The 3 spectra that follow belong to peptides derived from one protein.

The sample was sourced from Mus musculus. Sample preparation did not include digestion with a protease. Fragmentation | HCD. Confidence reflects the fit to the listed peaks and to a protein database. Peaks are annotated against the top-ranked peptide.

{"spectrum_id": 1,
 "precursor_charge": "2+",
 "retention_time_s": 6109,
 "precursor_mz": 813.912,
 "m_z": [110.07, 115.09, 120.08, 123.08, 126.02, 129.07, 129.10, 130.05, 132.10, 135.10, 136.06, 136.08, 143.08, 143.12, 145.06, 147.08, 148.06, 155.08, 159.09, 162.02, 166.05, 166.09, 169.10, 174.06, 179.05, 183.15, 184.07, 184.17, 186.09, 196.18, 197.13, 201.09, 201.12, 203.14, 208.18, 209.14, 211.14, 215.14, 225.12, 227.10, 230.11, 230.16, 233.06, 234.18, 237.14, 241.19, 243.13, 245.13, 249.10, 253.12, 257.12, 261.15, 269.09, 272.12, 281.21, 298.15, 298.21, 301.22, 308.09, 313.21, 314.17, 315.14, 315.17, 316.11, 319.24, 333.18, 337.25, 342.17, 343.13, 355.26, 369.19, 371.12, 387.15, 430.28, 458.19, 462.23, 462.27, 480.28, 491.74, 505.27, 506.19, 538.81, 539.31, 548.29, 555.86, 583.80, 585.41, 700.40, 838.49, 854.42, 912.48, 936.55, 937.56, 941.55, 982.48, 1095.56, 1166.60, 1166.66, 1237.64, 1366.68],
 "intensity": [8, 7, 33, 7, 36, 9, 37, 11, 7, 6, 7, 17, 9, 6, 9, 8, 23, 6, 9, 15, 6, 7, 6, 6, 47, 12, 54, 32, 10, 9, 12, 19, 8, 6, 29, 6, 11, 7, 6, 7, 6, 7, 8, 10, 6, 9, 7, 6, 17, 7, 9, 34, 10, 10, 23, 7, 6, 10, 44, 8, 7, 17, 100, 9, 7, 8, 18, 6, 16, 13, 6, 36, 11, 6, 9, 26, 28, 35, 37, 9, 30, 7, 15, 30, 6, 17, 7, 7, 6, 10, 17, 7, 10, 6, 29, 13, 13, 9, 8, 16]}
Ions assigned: y1 at 148.06, y2 at 261.15, b1 at 174.06, b7 at 854.42, b8 at 982.48, b8++ at 491.74, b9 at 1095.56, b9++ at 548.29, b10 at 1166.60, b10++ at 583.80, b11 at 1237.64, b12 at 1366.68, y1-H2O at 130.05, y2-H2O at 243.13
Shortlist:
1) [Acetyl]-MDPLRAQQLAAELE: 0.99

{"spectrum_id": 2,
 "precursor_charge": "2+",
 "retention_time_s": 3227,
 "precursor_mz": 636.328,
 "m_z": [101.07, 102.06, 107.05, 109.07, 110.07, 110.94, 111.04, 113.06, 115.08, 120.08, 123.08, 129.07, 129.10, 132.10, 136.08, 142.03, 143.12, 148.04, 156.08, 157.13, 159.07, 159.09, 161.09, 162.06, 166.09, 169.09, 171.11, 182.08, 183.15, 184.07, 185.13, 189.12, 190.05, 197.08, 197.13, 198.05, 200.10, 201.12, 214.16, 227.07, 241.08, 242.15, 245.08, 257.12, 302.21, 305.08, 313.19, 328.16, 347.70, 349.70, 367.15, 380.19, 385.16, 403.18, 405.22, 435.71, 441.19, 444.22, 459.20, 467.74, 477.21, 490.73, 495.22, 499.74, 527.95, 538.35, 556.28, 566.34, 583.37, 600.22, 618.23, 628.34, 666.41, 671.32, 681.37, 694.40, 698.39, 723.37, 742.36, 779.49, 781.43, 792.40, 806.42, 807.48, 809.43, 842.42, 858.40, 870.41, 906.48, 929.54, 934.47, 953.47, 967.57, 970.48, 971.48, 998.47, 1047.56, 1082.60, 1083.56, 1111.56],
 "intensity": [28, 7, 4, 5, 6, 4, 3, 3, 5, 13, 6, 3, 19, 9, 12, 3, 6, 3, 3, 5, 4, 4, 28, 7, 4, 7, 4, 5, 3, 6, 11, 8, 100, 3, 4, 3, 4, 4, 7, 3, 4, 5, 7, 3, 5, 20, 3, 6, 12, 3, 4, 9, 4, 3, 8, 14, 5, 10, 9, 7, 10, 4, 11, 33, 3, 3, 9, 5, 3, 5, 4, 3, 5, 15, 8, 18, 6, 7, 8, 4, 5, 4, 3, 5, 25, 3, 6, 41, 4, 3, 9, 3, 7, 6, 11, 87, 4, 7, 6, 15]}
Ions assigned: y2 at 161.09, y9 at 967.57, y10 at 1082.60, b1 at 190.05, b2 at 305.08, b5 at 671.32, b6 at 742.36, b7 at 870.41, b7++ at 435.71, b8 at 998.47, b8++ at 499.74, b9 at 1111.56, b9++ at 556.28, b2-CH4SO at 241.08, b7-CH4SO at 806.42, b8-CH4SO at 934.47, b8-H2O++ at 490.73, b9-CH4SO at 1047.56, a1 at 162.06, a7 at 842.42, a8 at 970.48, a9 at 1083.56, int. LA-CO at 157.13, int. LA at 185.13, int. AQ at 200.10, int. QL-CO at 214.16, int. QL at 242.15, int. QQ at 257.12, int. QLA at 313.19, int. AQQ at 328.16, int. PLRAQ at 566.34, int. PLRAQQ at 694.40, Q immonium at 101.07
Shortlist:
1) [Acetyl]-M[Oxidation]DPLRAQQLAA: 0.99

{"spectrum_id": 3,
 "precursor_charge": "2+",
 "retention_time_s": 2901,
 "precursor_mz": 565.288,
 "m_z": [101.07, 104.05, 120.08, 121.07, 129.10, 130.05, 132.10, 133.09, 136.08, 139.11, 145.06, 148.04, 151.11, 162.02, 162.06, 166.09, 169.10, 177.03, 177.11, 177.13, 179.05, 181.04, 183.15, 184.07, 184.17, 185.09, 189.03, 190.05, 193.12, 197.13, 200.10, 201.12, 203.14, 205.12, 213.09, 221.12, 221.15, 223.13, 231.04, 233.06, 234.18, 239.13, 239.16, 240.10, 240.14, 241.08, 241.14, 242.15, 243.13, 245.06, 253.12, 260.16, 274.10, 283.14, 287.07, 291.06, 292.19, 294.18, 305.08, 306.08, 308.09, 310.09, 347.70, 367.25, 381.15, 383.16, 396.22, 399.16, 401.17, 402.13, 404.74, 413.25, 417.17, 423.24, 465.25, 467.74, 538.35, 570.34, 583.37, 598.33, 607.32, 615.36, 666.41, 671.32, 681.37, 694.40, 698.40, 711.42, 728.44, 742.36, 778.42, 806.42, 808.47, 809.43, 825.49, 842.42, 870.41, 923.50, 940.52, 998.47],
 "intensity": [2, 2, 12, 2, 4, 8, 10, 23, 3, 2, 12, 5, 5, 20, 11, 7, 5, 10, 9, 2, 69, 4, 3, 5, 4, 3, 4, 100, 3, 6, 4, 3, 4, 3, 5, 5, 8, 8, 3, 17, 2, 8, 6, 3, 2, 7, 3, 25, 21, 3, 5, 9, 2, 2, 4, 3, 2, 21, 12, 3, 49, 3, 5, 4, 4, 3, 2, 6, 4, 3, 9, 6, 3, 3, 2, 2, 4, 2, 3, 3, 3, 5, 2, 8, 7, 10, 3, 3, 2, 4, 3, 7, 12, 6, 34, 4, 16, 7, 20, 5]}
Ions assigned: y1 at 132.10, y2 at 260.16, y5 at 615.36, y6 at 728.44, y7 at 825.49, y7++ at 413.25, y8 at 940.52, b1 at 190.05, b2 at 305.08, b3 at 402.13, b5 at 671.32, b6 at 742.36, b7 at 870.41, b8 at 998.47, y2-H2O at 242.15, y2-NH3 at 243.13, y5-NH3 at 598.33, y6-NH3 at 711.42, y7-NH3 at 808.47, y7-NH3++ at 404.74, y8-NH3 at 923.50, b2-CH4SO at 241.08, b2-H2O at 287.07, b5-CH4SO at 607.32, b7-CH4SO at 806.42, a1 at 162.06, a7 at 842.42, int. PLR at 367.25, int. PLRAQQ at 694.40, Q immonium at 101.07, M immonium at 104.05
Shortlist:
1) [Acetyl]-M[Oxidation]DPLRAQQL: 0.99

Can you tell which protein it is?
Mitochondrial import inner membrane translocase subunit Tim10 (Timm10, P62073).

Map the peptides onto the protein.
MDPLRAQQL (1-9), MDPLRAQQLAA (1-11), MDPLRAQQLAAELE (1-14).

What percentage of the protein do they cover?
14 of 90 residues (16%).